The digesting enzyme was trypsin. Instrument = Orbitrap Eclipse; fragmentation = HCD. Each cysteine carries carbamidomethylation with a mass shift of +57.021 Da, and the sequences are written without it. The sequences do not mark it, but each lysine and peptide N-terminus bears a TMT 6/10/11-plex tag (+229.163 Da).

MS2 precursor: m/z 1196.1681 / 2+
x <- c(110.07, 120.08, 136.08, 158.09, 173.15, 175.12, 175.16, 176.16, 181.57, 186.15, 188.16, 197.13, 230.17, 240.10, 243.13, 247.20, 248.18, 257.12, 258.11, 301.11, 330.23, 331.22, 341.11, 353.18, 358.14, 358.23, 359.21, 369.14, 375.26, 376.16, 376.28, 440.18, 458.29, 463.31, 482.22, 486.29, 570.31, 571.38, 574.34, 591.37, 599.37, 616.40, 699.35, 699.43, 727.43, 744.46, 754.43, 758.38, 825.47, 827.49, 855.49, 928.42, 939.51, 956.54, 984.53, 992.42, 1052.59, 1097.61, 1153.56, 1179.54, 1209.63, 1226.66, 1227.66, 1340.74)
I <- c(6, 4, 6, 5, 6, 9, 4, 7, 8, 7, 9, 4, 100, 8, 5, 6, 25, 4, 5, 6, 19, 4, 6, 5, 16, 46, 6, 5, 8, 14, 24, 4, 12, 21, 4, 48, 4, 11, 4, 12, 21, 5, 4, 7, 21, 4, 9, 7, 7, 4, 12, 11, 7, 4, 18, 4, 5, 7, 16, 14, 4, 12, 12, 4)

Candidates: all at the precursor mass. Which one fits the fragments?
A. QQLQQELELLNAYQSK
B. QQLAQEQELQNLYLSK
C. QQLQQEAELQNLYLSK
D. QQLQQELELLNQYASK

QQLQQELELLNAYQSK, option A. Counting the matched b and y ions gives 15 for A, 5 for B, 8 for C and 13 for D.

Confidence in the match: confident
Peak assignments: y1 at 376.28, y2 at 463.31, y3 at 591.37, y4 at 754.43, y5 at 825.47, y6 at 939.51, y7 at 1052.59, b1 at 358.23, b2 at 486.29, b3 at 599.37, b4 at 727.43, b5 at 855.49, b6 at 984.53, b7 at 1097.61, b8 at 1226.66, y3-NH3 at 574.34, b8-NH3 at 1209.63, a1 at 330.23, a2 at 458.29, a3 at 571.38, a4 at 699.43, a5 at 827.49, a6 at 956.54, internal QE-H2O at 240.10, internal EL at 243.13, internal QQ at 257.12, internal QE at 258.11, Imm-Y at 136.08, tag ion at 230.17, b8 iso1 at 1227.66